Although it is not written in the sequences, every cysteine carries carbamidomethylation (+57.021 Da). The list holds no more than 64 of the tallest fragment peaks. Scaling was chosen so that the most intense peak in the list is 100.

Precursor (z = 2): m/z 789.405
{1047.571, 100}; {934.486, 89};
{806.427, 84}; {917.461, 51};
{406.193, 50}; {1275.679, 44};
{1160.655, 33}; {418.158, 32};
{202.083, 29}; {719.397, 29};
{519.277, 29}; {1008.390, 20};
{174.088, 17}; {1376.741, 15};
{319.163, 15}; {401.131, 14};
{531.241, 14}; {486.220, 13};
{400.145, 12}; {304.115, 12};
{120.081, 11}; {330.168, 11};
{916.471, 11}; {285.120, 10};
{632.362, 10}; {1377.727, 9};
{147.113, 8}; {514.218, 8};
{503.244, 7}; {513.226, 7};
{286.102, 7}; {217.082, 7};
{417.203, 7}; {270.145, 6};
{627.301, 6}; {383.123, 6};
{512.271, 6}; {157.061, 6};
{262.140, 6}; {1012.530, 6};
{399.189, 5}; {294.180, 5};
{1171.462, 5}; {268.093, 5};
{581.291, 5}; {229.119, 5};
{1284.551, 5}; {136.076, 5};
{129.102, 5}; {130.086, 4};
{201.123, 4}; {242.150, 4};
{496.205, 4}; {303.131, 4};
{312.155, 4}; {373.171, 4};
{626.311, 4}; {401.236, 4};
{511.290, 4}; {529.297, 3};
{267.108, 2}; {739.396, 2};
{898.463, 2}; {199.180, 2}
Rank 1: NSTDLLQSSLLSGDK, very strong, 99%
Modified residues: none
Monoisotopic mass: 1576.7944 Da
Cleavages seen: 13 of 14
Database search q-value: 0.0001
Source protein: Conserved oligomeric Golgi complex subunit 5 (LOC113493798, A0A7E5VH32)
Annotated peaks: 147.113 is y1+, 262.140 is y2+, 319.163 is y3+, 406.193 is y4+, 519.277 is y5+, 632.362 is y6+, 719.397 is y7+, 806.427 is y8+, 934.486 is y9+, 1047.571 is y10+, 1160.655 is y11+, 1275.679 is y12+, 1376.741 is y13+, 202.083 is b2+, 303.131 is b3+, 418.158 is b4+, 531.241 is b5+, 129.102 is y1-H2O+, 130.086 is y1-NH3+, 916.471 is y9-H2O+, 917.461 is y9-NH3+, 285.120 is b3-H2O+, 286.102 is b3-NH3+, 400.145 is b4-H2O+, 401.131 is b4-NH3+, 514.218 is b5-NH3+, 626.311 is b6-H2O+, 627.301 is b6-NH3+, 174.088 is a2+, 503.244 is a5+, 201.123 is int. SL, 217.082 is int. TD, 229.119 is int. DL, 242.150 is int. LQ, 304.115 is int. STD, 312.155 is int. TDL-H2O, 330.168 is int. TDL, 373.171 is int. LSGD

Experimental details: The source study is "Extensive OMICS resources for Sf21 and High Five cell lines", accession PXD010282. The study's record names Spodoptera frugiperda and Trichoplusia ni. Digestion enzyme: trypsin. Fragments with a clear isotope pattern were recalculated as singly charged ions.